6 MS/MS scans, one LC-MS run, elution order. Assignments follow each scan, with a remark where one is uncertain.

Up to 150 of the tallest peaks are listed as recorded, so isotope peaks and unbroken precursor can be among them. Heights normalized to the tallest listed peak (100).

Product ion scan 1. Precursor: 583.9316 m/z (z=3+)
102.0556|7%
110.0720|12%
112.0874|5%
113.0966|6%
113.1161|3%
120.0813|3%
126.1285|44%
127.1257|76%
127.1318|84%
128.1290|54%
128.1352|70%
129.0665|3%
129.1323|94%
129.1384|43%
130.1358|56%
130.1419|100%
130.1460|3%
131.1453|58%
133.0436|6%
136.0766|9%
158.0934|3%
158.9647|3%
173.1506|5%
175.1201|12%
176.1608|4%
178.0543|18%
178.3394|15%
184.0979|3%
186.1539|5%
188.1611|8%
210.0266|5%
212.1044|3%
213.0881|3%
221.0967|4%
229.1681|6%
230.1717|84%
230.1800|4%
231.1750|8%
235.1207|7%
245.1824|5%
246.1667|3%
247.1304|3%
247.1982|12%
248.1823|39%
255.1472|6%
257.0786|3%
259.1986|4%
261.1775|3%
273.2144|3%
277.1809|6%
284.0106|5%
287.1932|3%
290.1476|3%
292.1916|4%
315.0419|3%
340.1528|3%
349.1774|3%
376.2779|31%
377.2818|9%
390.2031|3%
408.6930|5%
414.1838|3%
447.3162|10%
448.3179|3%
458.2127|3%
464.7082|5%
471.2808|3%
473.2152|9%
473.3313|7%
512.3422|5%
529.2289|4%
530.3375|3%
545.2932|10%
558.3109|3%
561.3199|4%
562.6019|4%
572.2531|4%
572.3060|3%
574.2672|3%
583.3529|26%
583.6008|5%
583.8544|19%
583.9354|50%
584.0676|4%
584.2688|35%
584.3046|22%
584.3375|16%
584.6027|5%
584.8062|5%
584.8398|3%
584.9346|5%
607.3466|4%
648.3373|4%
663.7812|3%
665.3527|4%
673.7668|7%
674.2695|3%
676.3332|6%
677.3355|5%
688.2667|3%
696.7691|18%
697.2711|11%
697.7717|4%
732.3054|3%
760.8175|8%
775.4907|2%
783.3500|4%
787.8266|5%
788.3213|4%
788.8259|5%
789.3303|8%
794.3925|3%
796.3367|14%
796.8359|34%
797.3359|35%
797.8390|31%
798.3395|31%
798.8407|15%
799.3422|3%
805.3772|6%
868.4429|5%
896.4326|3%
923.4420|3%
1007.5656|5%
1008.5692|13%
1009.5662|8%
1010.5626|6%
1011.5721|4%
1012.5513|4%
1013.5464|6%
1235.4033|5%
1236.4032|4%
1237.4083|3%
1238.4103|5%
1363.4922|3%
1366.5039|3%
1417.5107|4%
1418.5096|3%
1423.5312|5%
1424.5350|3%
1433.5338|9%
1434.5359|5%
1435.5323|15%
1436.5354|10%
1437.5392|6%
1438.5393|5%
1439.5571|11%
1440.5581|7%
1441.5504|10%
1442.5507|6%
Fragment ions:
tag reporter 130.14
tag reporter 129.13
cleaved tag 230.17
tag reporter 127.13
tag reporter 127.13
tag reporter 128.14
tag reporter 131.15
tag reporter 130.14
tag reporter 128.13
precursor(3+) 583.94
tag reporter 126.13
tag reporter 129.14
precursor(3+) iso1 584.27
y1 376.28
b4 545.29
y1 iso1 377.28
y5(2+) 473.22
cleaved tag iso1 231.18
Imm-E 102.06
y2-18(2+) 255.15
b6 805.38
Imm-C(cam) 133.04
b5 676.33
precursor(3+) iso2 584.60
y4(2+) 408.69
precursor(3+) iso3 584.93
a5 648.34
y6-17(2+) 529.23
a1 259.20
b1 287.19
y10(2+) 732.31
tag reporter 130.15
Match: (tmt)-GSGNMEEEC(cam)EK(tmt) with a sodium ion in place of a proton (+21.982 Da); the site is not settled, probability 0.40

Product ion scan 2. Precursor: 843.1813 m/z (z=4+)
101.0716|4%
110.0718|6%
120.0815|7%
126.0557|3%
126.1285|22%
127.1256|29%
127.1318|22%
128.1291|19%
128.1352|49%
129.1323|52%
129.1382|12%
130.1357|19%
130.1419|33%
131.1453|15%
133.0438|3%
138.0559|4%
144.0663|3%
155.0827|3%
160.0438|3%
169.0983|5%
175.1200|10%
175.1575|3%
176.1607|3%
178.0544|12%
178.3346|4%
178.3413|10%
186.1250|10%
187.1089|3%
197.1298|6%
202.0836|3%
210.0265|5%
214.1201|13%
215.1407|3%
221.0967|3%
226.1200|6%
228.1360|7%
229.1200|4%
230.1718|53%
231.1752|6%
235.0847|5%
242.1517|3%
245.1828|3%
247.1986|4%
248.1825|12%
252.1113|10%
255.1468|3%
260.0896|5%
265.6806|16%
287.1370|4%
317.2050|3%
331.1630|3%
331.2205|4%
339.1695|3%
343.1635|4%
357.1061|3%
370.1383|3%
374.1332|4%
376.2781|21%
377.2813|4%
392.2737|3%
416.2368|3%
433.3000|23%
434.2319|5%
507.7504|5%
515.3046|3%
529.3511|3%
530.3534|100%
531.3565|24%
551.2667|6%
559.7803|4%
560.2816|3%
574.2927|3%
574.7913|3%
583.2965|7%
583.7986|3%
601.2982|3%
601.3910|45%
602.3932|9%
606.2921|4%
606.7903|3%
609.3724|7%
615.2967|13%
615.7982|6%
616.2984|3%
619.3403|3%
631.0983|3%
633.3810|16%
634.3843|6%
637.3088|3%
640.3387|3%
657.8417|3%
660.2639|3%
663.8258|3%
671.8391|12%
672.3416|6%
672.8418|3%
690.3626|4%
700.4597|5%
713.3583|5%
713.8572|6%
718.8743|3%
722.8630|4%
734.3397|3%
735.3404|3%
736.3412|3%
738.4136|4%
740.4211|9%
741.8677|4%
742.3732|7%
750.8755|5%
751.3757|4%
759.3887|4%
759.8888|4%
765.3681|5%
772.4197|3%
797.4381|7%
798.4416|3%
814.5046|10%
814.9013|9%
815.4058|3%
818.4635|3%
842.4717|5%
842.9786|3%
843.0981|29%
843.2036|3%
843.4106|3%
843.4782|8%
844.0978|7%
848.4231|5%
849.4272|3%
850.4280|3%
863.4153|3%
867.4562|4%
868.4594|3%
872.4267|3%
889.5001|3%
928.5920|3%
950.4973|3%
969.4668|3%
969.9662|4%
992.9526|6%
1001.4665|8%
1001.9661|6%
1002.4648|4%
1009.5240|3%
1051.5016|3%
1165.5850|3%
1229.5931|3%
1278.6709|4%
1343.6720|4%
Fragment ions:
y3 530.35
cleaved tag 230.17
tag reporter 129.13
tag reporter 128.14
y4 601.39
tag reporter 130.14
tag reporter 127.13
y3 iso1 531.36
y2 433.30
tag reporter 127.13
tag reporter 126.13
y1 376.28
tag reporter 128.13
tag reporter 130.14
y3(2+) 265.68
tag reporter 131.15
b8(2+) 615.30
internal-VN 214.12
b9(2+) 671.84
tag reporter 129.14
internal-VN-28 186.13
y6 814.50
b2 252.11
y4 iso1 602.39
b12(2+) 814.90
b16(2+) 1001.47
internal-IN 228.14
b3 609.37
b16(2+) iso1 1001.97
Imm-H 110.07
b16-17(2+) 992.95
internal-APG 226.12
b7(2+) 551.27
internal-LT-18 197.13
b9(2+) iso1 672.34
b10-18(2+) iso1 713.86
b8(2+) iso1 615.80
cleaved tag iso1 231.18
b5(2+) 434.23
y5 700.46
b6(2+) 507.75
b10-18(2+) 713.36
b11(2+) 750.88
b2-17 235.08
internal-AP 169.10
internal-SGD 260.09
b4 738.41
b8-18(2+) 606.29
internal-NVE 343.16
b16(2+) iso2 1002.46
y1 iso1 377.28
b5 867.46
b9-64 1278.67
internal-VE 229.12
b11(2+) iso1 751.38
internal-NSGD 374.13
Imm-Q 101.07
b11-18(2+) 741.87
internal-TGQ 287.14
b8(2+) iso2 616.30
b9(2+) iso2 672.84
b12(2+) iso1 815.41
b8-18(2+) iso1 606.79
b8-64 1165.59
internal-NS 202.08
b8 1229.59
internal-QL 242.15
b5 iso1 868.46
b6-64 950.50
internal-LT 215.14
b13-17(2+) 863.42
internal-PG 155.08
Match: NHK(tmt)EEM(ox)SQLTGQNSGDVNVEINVAPGK(tmt), probability 0.99
Modifications: a TMT 6/10/11-plex tag on K3, oxidation on M6 and a TMT 6/10/11-plex tag on K27
Intensity explained: 70%
Organism: Homo sapiens

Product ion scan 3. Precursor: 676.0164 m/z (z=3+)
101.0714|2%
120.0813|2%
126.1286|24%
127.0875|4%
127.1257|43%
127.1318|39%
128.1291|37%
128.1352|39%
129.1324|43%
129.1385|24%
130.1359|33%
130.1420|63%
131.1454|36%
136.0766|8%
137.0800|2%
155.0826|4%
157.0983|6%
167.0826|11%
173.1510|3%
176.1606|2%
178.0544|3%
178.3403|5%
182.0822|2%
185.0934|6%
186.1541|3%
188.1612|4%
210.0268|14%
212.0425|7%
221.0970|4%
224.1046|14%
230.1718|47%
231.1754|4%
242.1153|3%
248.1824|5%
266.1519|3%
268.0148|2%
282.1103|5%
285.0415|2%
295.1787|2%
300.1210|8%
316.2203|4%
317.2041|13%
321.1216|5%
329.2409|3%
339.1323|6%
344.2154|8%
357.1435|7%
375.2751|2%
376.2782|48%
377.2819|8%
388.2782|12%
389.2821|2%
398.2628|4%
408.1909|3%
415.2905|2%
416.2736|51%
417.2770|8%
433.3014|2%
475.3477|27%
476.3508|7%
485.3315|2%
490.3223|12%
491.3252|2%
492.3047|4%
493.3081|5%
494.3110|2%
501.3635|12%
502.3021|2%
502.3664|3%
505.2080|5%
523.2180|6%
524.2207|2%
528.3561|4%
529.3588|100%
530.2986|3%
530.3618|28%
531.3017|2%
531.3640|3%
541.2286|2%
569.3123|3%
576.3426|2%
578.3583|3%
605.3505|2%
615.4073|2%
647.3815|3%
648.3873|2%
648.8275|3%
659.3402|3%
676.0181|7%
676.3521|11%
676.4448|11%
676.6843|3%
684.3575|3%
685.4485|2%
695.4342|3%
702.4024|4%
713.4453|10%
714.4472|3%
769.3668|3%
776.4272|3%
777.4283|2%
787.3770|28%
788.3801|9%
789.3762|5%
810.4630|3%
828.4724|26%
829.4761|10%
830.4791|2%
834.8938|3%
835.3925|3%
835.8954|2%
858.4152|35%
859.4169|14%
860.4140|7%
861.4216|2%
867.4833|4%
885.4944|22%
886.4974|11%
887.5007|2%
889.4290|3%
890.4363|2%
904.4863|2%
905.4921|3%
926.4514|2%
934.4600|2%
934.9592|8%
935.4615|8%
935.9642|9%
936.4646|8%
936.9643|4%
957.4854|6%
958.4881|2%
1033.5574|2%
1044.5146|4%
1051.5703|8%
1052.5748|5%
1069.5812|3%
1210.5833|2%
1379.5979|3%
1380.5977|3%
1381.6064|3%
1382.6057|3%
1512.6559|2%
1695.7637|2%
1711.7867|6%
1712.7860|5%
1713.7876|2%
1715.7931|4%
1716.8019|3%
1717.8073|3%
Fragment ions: nothing assigned
Match: no reliable match

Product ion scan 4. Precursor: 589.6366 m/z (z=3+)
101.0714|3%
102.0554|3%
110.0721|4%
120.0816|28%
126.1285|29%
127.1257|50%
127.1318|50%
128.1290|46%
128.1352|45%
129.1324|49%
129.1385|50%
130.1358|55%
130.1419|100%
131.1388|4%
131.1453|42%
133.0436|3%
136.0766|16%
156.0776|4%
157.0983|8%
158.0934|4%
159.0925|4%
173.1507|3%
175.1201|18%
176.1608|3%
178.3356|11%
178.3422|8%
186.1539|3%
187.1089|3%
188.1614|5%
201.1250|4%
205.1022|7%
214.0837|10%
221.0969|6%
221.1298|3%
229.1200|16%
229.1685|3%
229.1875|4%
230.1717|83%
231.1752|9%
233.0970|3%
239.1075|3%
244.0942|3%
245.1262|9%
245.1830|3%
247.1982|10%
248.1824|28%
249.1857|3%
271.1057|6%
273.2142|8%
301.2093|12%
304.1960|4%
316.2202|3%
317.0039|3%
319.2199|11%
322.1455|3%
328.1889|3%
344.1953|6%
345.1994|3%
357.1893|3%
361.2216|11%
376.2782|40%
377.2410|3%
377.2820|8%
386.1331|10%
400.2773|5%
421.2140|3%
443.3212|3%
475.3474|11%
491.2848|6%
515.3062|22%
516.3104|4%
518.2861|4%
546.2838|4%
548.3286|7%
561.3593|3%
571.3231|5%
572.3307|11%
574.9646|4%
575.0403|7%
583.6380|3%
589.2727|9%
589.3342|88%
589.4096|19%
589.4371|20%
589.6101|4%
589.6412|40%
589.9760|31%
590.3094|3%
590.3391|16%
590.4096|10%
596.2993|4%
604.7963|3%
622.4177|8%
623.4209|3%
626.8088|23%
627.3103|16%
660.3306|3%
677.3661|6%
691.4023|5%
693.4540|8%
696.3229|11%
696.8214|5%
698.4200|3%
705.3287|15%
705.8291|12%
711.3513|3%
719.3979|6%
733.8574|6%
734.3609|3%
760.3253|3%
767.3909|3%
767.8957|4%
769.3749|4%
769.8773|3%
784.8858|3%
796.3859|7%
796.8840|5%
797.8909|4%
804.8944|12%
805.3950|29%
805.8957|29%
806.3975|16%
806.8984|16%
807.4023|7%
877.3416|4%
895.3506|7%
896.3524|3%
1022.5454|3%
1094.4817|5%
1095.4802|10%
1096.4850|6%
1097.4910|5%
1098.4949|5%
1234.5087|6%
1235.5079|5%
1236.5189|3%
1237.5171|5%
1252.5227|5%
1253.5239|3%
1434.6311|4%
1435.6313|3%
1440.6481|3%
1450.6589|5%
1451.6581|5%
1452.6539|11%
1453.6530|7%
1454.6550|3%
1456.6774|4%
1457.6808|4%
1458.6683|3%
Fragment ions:
tag reporter 130.14
cleaved tag 230.17
tag reporter 130.14
tag reporter 127.13
tag reporter 129.14
tag reporter 127.13
tag reporter 129.13
tag reporter 128.13
tag reporter 128.14
tag reporter 131.15
precursor(3+) 589.64
y1 376.28
precursor(3+) iso1 589.98
tag reporter 126.13
Imm-F 120.08
y9(2+) 626.81
b3 515.31
y9(2+) iso1 627.31
b1 301.21
b4 572.33
cleaved tag iso1 231.18
y1 iso1 377.28
a1 273.21
y3 548.33
b5 719.40
y11(2+) 733.86
a5 691.40
b2 400.28
b3 iso1 516.31
tag reporter 131.14
precursor(3+) iso2 590.31
precursor-18(3+) 583.64
y11(2+) iso1 734.36
Match: (tmt)-AVDGFTFTEGDK(tmt) with a sodium ion in place of a proton (+21.982 Da) (unlocalised), probability 0.90
Organism: Homo sapiens

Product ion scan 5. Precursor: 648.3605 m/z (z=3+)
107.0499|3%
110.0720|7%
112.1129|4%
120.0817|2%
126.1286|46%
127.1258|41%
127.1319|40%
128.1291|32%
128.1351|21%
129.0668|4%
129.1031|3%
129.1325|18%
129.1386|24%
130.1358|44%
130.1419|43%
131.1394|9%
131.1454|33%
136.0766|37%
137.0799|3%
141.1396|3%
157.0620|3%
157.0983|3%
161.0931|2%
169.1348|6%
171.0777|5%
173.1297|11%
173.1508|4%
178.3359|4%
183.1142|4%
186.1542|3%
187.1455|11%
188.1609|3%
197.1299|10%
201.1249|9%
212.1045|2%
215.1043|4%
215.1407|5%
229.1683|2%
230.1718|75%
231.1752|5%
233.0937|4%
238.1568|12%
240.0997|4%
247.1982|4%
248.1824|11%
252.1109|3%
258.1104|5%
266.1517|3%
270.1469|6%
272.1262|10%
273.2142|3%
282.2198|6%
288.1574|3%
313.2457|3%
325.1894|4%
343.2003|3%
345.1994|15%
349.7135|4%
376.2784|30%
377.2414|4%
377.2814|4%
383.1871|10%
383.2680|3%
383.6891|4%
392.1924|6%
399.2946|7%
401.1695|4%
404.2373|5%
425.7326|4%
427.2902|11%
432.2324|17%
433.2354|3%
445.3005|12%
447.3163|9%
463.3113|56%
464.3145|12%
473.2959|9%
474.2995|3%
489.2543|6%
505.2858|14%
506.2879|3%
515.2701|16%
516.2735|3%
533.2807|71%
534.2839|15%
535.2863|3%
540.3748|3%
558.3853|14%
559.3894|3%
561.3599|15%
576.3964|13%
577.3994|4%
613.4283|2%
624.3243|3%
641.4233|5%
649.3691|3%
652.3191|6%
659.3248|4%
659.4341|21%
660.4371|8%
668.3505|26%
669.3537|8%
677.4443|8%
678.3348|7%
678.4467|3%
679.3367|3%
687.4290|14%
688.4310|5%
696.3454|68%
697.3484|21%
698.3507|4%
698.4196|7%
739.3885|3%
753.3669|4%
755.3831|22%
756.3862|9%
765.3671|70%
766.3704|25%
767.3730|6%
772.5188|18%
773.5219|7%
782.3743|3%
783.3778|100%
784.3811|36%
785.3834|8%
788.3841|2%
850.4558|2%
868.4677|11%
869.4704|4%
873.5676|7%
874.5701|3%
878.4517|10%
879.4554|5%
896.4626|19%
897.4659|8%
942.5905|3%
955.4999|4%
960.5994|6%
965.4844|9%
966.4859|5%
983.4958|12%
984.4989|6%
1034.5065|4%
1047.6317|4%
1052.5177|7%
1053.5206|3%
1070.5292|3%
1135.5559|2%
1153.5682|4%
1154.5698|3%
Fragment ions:
b5 783.38
cleaved tag 230.17
b3 533.28
b5-18 765.37
b4 696.35
y2 463.31
tag reporter 126.13
tag reporter 130.14
tag reporter 130.14
tag reporter 127.13
tag reporter 127.13
Imm-Y 136.08
b5 iso1 784.38
tag reporter 131.15
tag reporter 128.13
y1 376.28
a4 668.35
b5-18 iso1 766.37
tag reporter 129.14
a5 755.38
y4 659.43
tag reporter 128.14
b4 iso1 697.35
b6 896.46
tag reporter 129.13
y5 772.52
b2 432.23
b3-18 515.27
b3 iso1 534.28
b1 345.20
y3-18 558.39
a3 505.29
y3 576.40
b7 983.50
y2 iso1 464.31
y2-18 445.30
a6 868.47
internal-TL-28 187.15
internal-SL-28 173.13
b6-18 878.45
internal-LT(-h2o) 197.13
b7-18 965.48
internal-SL 201.12
tag reporter 131.14
a5 iso1 756.39
b6 iso1 897.47
b5 iso2 785.38
a4 iso1 669.35
y4 iso1 660.44
b4-18 678.33
b8-18 1052.52
y6 873.57
y5 iso1 773.52
internal-LT(-h2o)-28 169.13
internal-SLS-18 270.15
b5-18 iso2 767.37
b7 iso1 984.50
y7 960.60
a2 404.24
cleaved tag iso1 231.18
internal-TL 215.14
b6-18 iso1 879.46
y4-18 641.42
b7-18 iso1 966.49
a6 iso1 869.47
y8 1047.63
b9-18 1153.57
y1 iso1 377.28
internal-SL-18 183.11
a7 955.50
y3 iso1 577.40
b4 iso2 698.35
y3-18 iso1 559.39
b8-18 iso1 1053.52
Imm-Y iso1 137.08
a3 iso1 506.29
b9-18 iso1 1154.57
b3 iso2 535.29
y7-18 942.59
y6 iso1 874.57
internal-SLS 288.16
b3-18 iso1 516.27
b8 1070.53
b2 iso1 433.24
b4-18 iso1 679.34
Match: (tmt)-DSTYSLSSTLT(-h2o)LSK(tmt), probability 0.65 or (tmt)-DSTYSLSSTLTLS(-h2o)K(tmt), probability 0.15 or (tmt)-DSTYSLSST(-h2o)LTLSK(tmt), probability 0.05

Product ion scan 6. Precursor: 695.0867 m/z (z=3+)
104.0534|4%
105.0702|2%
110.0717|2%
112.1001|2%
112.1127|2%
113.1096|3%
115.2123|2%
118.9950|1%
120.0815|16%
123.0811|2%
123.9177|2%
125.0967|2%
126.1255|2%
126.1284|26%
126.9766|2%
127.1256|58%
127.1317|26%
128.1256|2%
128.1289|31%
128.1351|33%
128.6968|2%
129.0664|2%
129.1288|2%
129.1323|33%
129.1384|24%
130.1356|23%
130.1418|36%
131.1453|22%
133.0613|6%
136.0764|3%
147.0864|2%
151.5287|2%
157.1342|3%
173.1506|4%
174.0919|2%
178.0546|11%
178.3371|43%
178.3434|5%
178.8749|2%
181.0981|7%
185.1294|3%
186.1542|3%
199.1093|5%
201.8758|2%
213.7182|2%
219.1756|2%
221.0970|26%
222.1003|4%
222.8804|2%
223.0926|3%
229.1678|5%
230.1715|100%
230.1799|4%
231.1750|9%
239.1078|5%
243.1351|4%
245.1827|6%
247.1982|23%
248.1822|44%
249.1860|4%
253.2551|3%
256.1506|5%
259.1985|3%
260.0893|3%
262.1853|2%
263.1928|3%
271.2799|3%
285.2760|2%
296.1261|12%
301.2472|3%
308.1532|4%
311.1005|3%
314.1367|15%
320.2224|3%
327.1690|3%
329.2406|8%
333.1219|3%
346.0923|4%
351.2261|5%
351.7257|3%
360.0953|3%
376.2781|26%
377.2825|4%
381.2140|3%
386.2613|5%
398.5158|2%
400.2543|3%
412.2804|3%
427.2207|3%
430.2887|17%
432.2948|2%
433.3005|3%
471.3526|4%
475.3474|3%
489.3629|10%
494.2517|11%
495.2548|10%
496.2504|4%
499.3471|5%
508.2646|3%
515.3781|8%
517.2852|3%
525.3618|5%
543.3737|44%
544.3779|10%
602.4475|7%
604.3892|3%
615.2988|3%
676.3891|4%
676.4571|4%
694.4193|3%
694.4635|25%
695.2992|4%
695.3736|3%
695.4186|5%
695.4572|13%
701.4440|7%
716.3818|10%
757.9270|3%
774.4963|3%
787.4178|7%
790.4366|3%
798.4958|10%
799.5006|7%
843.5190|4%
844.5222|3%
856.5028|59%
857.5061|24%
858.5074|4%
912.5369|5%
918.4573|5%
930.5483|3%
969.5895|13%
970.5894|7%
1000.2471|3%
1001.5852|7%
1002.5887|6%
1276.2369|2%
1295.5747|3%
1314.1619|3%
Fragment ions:
cleaved tag 230.17
b6 856.50
tag reporter 127.13
b3 543.37
tag reporter 130.14
tag reporter 128.14
tag reporter 129.13
tag reporter 128.13
y1 376.28
tag reporter 127.13
tag reporter 126.13
b6 iso1 857.51
tag reporter 129.14
tag reporter 130.14
tag reporter 131.15
b2 430.29
internal-PTD 314.14
b7 969.59
internal-PTD-18 296.13
b3 iso1 544.38
y2 489.36
cleaved tag iso1 231.18
b1 329.24
a3 515.38
b7 iso1 970.59
y8 1001.59
y3 602.45
y2(2+) 245.18
y8 iso1 1002.59
y7-18 912.54
b3-18 525.36
y6 843.52
y1 iso1 377.28
y2-18 471.35
b6 iso2 858.51
internal-IPTD 427.22
y5 774.50
a1 301.25
y7 930.55
y6 iso1 844.52
b2-18 412.28
tag reporter 129.13
tag reporter 128.13
tag reporter 126.13
Match: (tmt)-VTIPTDLIASS(-h2o)GDIIK(tmt), probability 0.60 or (tmt)-VTIPTDLIAS(-h2o)SGDIIK(tmt), probability 0.25
Organism: Homo sapiens

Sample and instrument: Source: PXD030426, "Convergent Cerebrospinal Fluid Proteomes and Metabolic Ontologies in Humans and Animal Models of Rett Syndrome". The study's record names Homo sapiens and Rattus norvegicus. Protein digestion was performed with trypsin. Mass spectrometer: Orbitrap Fusion Lumos. Fragmentation method: HCD.